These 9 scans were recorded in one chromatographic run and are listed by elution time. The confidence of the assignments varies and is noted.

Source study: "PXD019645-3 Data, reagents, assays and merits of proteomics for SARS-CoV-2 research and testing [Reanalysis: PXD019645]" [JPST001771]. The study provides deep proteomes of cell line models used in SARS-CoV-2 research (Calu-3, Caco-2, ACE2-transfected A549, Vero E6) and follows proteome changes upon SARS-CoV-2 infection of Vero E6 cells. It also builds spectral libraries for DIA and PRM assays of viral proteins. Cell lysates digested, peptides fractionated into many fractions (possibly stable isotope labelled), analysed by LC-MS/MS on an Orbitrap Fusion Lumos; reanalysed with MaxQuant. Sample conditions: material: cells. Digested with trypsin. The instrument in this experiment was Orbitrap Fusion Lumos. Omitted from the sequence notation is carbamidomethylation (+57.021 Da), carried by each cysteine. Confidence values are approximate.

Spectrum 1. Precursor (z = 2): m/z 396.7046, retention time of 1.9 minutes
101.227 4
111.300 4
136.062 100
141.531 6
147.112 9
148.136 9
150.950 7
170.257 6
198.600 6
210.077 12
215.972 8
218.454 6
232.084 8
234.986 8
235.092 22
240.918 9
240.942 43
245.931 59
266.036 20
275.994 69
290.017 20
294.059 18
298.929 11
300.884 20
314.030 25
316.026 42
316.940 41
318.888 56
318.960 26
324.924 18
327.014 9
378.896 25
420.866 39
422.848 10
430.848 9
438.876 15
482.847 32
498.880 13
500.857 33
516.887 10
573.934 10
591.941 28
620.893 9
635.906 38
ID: unknown

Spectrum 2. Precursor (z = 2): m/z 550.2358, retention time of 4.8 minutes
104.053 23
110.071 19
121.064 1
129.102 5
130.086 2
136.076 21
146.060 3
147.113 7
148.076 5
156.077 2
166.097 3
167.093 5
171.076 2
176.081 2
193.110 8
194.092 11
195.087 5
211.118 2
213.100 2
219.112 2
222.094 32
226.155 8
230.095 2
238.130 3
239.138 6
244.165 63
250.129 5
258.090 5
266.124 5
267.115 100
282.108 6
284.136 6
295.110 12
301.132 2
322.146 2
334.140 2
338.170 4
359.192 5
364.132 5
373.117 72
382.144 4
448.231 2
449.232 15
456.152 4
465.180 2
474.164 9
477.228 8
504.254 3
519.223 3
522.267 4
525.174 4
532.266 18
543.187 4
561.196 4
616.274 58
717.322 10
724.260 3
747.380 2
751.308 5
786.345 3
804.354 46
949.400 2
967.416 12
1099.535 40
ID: no confident match

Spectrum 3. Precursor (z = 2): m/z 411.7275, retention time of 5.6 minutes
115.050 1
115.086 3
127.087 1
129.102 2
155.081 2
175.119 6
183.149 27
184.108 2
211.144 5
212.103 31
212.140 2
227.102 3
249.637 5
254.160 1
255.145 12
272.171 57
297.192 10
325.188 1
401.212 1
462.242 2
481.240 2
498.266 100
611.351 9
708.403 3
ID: GGPLPEPR [90%]
PTMs: none
Elemental formula: C36H59N11O11
Explained intensity: 97%
Fragment ions: b2 = 115.050; internal GP-28 = 127.087; internal GP = 155.081; y1 = 175.119; internal PL-28 = 183.149; a3 = 184.108; internal PL = 211.144; b3 = 212.103; internal PE = 227.102; y4(2+) = 249.637; y2-18 = 254.160; y2-17 = 255.145; y2 = 272.171; a4 = 297.192; b4 = 325.188; y3 = 401.212; y4-17 = 481.240; y4 = 498.266; y5 = 611.351; y6 = 708.403

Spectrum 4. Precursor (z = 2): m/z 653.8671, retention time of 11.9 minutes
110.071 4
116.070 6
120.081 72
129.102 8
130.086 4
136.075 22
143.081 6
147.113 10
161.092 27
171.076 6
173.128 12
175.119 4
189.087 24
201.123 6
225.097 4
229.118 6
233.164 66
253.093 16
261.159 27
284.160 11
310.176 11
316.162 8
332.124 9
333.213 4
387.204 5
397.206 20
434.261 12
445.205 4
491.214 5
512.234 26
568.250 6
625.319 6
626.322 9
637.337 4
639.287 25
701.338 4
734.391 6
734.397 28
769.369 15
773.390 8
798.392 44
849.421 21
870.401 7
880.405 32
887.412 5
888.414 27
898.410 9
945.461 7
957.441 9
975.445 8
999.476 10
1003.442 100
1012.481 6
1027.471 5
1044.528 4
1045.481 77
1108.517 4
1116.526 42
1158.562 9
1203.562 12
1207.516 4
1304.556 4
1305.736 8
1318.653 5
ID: no reliable match

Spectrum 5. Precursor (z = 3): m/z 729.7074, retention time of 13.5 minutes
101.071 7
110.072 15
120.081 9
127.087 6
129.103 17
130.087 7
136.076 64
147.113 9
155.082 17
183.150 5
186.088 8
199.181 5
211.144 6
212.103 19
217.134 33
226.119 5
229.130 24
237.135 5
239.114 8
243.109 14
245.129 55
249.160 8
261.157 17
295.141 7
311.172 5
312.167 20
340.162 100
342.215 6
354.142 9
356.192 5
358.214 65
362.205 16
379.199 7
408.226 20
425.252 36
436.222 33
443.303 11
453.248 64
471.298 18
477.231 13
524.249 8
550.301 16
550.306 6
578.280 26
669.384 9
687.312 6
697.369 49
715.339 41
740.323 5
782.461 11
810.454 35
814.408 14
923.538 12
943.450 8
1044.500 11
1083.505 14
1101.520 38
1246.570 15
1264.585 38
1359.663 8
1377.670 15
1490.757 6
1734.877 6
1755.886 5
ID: not identified

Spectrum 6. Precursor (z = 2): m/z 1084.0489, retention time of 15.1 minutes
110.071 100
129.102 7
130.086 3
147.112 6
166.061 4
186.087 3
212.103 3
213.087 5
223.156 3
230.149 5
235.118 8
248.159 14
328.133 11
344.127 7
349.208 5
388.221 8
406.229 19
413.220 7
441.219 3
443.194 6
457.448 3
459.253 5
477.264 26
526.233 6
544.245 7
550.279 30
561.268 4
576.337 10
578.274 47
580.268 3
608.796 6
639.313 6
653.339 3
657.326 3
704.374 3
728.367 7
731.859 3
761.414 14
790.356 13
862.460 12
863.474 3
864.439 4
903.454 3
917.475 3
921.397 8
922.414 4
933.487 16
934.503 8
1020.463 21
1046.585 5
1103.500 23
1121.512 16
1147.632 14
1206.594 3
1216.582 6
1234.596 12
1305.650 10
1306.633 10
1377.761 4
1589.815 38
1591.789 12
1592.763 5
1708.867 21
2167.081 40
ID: not identified

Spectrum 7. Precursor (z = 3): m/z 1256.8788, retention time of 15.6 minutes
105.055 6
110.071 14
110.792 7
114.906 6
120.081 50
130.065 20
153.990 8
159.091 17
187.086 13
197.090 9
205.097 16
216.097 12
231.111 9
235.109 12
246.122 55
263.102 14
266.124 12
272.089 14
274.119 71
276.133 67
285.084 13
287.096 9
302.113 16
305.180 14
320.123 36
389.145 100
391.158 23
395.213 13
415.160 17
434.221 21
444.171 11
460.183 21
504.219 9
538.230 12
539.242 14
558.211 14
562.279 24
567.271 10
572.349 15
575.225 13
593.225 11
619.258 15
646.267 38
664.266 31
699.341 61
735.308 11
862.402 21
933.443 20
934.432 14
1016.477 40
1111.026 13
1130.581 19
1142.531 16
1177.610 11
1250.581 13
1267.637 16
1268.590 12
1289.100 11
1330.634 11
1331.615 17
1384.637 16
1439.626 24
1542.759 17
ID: SWDFGAFQSSSATDSSMEEIFQHLM[+15.9949]AYHQEASK [80%] / SWDFGAFQSSSATDSSM[+15.9949]EEIFQHLMAYHQEASK [10%]
Fragment ions for the leading candidate: imm. H = 110.071; imm. F = 120.081; imm. W = 159.091; internal FG = 205.097; internal QS = 216.097; internal AY = 235.109; a2 = 246.122; internal DF = 263.102; internal QH = 266.124; b2 = 274.119; internal FQ = 276.133; internal WD = 302.113; y3 = 305.180; internal DFG = 320.123; b3 = 389.145; internal DFGA = 391.158; y4 = 434.221; y5 = 562.279; b5-18 = 575.225; b5 = 593.225; b6-18 = 646.267; b6 = 664.266; y6 = 699.341; y7 = 862.402; y8 = 933.443; y9-64 = 1016.477; y11 = 1330.634

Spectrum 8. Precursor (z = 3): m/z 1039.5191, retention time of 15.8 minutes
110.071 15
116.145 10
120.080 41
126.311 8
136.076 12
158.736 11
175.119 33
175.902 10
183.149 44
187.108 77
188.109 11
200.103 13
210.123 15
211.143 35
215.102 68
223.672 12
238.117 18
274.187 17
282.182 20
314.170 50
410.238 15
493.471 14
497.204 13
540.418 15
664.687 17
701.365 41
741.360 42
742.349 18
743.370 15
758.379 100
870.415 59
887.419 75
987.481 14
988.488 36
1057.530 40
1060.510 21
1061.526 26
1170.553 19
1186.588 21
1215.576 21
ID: unassigned

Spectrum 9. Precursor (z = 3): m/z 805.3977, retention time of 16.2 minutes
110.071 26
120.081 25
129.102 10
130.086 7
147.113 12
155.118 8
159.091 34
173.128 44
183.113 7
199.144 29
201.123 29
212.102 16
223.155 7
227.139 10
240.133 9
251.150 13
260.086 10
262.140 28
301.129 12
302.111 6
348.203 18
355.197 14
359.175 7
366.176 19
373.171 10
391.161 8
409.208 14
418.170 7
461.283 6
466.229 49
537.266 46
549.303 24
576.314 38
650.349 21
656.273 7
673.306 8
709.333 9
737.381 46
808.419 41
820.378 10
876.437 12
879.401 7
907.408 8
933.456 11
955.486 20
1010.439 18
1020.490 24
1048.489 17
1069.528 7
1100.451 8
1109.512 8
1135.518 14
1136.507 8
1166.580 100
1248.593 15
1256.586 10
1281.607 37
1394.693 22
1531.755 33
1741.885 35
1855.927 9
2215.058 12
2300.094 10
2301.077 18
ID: none found